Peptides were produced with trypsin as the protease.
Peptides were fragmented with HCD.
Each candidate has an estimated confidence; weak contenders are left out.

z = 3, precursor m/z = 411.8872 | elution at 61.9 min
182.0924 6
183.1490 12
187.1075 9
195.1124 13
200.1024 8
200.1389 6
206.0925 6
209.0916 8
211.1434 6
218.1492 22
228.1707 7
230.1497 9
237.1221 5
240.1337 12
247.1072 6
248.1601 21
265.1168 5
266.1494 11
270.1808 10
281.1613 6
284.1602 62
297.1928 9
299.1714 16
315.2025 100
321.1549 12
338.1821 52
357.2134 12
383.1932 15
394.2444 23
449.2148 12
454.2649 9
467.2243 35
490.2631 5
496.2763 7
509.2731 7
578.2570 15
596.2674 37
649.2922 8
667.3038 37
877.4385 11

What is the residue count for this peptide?
10 amino acid residues.

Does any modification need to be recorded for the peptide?
None to report.

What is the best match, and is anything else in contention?
- VKEPLAEEYR | high, 99%

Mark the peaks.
{"211.1434": "b2-NH3", "228.1707": "b2", "321.1549": "y2-NH3", "338.1821": "y2", "357.2134": "b3", "449.2148": "y3-H2O", "454.2649": "b4", "467.2243": "y3", "578.2570": "y4-H2O", "596.2674": "y4", "649.2922": "y5-H2O", "667.3038": "y5", "877.4385": "y7"}